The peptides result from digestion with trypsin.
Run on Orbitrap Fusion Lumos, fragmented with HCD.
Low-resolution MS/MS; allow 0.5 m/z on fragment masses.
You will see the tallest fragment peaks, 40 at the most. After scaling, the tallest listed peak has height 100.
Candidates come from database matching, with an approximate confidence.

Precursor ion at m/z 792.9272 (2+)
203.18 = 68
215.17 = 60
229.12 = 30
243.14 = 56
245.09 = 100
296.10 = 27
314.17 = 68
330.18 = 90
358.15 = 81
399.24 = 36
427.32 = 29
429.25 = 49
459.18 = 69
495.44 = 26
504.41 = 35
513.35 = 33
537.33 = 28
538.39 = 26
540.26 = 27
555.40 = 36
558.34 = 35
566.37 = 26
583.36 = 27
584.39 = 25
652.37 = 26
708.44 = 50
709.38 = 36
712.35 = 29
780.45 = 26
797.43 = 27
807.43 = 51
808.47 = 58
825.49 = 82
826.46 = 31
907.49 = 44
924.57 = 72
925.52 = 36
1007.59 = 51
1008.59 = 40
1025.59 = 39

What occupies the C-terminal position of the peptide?
A, that is, alanine.

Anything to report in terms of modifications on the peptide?
No modifications to list.

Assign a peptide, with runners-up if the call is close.
ELALQNGVVTLDELA, very strong, 99%

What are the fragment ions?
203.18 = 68 y2
215.17 = 60 a2
229.12 = 30 unassigned
243.14 = 56 b2
245.09 = 100 unassigned
296.10 = 27 b3-H2O
314.17 = 68 b3
330.18 = 90 unassigned
358.15 = 81 unassigned
399.24 = 36 unassigned
427.32 = 29 b4
429.25 = 49 unassigned
459.18 = 69 unassigned
495.44 = 26 unassigned
504.41 = 35 unassigned
513.35 = 33 unassigned
537.33 = 28 b5-H2O
538.39 = 26 unassigned
540.26 = 27 unassigned
555.40 = 36 b5
558.34 = 35 unassigned
566.37 = 26 unassigned
583.36 = 27 unassigned
584.39 = 25 unassigned
652.37 = 26 b6-NH3
708.44 = 50 b7-H2O
709.38 = 36 unassigned
712.35 = 29 unassigned
780.45 = 26 unassigned
797.43 = 27 a8
807.43 = 51 b8-H2O
808.47 = 58 unassigned
825.49 = 82 b8
826.46 = 31 b8 iso1
907.49 = 44 unassigned
924.57 = 72 b9
925.52 = 36 b9 iso1
1007.59 = 51 b10-H2O
1008.59 = 40 b10-H2O iso1
1025.59 = 39 b10